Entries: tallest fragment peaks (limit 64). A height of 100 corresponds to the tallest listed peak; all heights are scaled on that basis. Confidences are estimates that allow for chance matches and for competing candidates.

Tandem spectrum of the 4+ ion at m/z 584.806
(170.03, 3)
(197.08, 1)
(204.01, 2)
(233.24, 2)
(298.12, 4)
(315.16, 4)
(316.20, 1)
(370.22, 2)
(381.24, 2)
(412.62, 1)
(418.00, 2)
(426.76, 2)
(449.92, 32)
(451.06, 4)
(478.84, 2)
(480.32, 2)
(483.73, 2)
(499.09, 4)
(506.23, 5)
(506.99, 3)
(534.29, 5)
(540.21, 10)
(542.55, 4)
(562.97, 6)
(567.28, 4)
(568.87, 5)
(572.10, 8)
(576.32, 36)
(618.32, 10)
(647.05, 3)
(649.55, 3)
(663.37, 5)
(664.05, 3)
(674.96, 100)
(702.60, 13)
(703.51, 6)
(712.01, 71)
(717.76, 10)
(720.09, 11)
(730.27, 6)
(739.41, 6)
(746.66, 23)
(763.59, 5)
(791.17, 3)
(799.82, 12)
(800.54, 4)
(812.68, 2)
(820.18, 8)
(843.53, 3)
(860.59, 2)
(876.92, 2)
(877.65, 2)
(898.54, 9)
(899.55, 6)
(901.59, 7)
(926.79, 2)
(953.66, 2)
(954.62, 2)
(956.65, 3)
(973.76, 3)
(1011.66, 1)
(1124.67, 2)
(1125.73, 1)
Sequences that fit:
- WQGLVEEFKAHLPVNENTPK - 0.99
Calculated monoisotopic mass: 2335.1961 Da; Taxon: Staphylococcus aureus; Measured neutral mass: 2335.195 Da; Order not fixed by the main ion series: G3-L4, E7-H11, P13-V14, N15-K20
Ions assigned:
(170.03, 3) <n/a>
(197.08, 1) <n/a>
(204.01, 2) <n/a>
(233.24, 2) <n/a>
(298.12, 4) <b2-NH3>
(315.16, 4) <b2>
(316.20, 1) <n/a>
(370.22, 2) <n/a>
(381.24, 2) <n/a>
(412.62, 1) <n/a>
(418.00, 2) <n/a>
(426.76, 2) <n/a>
(449.92, 32) <y8++ or y12+++>
(451.06, 4) <n/a>
(478.84, 2) <n/a>
(480.32, 2) <n/a>
(483.73, 2) <n/a>
(499.09, 4) <n/a>
(506.23, 5) <y9++>
(506.99, 3) <n/a>
(534.29, 5) <n/a>
(540.21, 10) <n/a>
(542.55, 4) <n/a>
(562.97, 6) <n/a>
(567.28, 4) <b5-NH3>
(568.87, 5) <n/a>
(572.10, 8) <n/a>
(576.32, 36) <n/a>
(618.32, 10) <y16+++>
(647.05, 3) <n/a>
(649.55, 3) <n/a>
(663.37, 5) <b11++>
(664.05, 3) <n/a>
(674.96, 100) <n/a>
(702.60, 13) <y6>
(703.51, 6) <y6 13C>
(712.01, 71) <n/a>
(717.76, 10) <y19+++>
(720.09, 11) <b12++>
(730.27, 6) <n/a>
(739.41, 6) <n/a>
(746.66, 23) <n/a>
(763.59, 5) <n/a>
(791.17, 3) <n/a>
(799.82, 12) <n/a>
(800.54, 4) <n/a>
(812.68, 2) <y14++>
(820.18, 8) <n/a>
(843.53, 3) <n/a>
(860.59, 2) <n/a>
(876.92, 2) <y15++>
(877.65, 2) <n/a>
(898.54, 9) <y8>
(899.55, 6) <y8 13C>
(901.59, 7) <n/a>
(926.79, 2) <n/a>
(953.66, 2) <n/a>
(954.62, 2) <n/a>
(956.65, 3) <n/a>
(973.76, 3) <n/a>
(1011.66, 1) <n/a>
(1124.67, 2) <n/a>
(1125.73, 1) <n/a>

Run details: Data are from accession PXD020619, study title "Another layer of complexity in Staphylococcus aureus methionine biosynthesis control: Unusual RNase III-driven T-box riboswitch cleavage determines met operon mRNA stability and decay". Organism(s): Staphylococcus aureus subsp. aureus str. Newman. Cleavage enzyme: trypsin. Fragments were measured at unit resolution, so match them within 0.5 m/z.